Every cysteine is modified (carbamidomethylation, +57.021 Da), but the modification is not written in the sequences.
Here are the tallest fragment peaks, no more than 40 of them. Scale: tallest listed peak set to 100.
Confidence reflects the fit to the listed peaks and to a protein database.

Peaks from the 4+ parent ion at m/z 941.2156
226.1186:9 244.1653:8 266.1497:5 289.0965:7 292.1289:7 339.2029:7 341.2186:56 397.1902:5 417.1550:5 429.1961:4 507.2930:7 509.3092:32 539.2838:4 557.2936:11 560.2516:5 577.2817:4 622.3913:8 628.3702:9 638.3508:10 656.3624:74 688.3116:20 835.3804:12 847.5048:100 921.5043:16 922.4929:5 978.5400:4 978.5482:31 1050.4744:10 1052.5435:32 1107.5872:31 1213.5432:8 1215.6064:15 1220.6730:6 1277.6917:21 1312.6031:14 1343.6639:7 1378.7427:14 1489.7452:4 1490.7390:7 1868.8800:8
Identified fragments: 244.1653 -> y2 +PK, 341.2186 -> y3 +P, 509.3092 -> y5 +PA, 622.3913 -> y6 +L, 847.5048 -> y8 +PQ, 978.5482 -> y9 +M, 1107.5872 -> y10 +E, 1220.6730 -> y11 +L, 1277.6917 -> y12 +G, 1378.7427 -> y13 +T, 557.2936 -> b5, 656.3624 -> b6 +V, 921.5043 -> b9 +PPA, 1052.5435 -> b10 +M, 1215.6064 -> b11 +Y, 1343.6639 -> b12 +Q, 1490.7390 -> b13 +F, 1868.8800 -> b16 +SQY, 539.2838 -> b5-H2O, 638.3508 -> b6-H2O, 628.3702 -> a6, 226.1186 -> int. PQ, 266.1497 -> int. PPA, 289.0965 -> int. CQ, 292.1289 -> int. YQ, 339.2029 -> int. PQL, 397.1902 -> int. PPAM, 417.1550 -> int. CQQ, 429.1961 -> int. AEEV, 507.2930 -> int. PQLPA, 560.2516 -> int. PPAMY, 688.3116 -> int. PPAMYQ
Suggested sequence: KAEEVVPPAMYQFSQYVCQQTGLEMPQLPAPPK (confidence 0.99)
Molecular formula: C169H261N41O50S3
Calculated mass: 3760.8303 Da
Precursor error: +0.8 ppm
Intensity explained: 91%
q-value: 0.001
From protein: MICOS complex subunit MIC13 (Micos13, G3HCJ0)
Observed mass: 3760.833 Da
Order not fixed by the main ion series: K1-V5, P7-A9, S14-Y16, V17-Q20, P26-Q27, P29-A30, P32-K33

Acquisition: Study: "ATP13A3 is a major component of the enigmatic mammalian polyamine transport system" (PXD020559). The analysed material came from Cricetulus griseus. Experimental condition: strain: CHO cells; material: cells; extract: membrane fraction. Peptides were generated by digestion with trypsin. Run on Q Exactive HF. Fragment m/z values are singly charged equivalents where a charge could be assigned, and as recorded otherwise.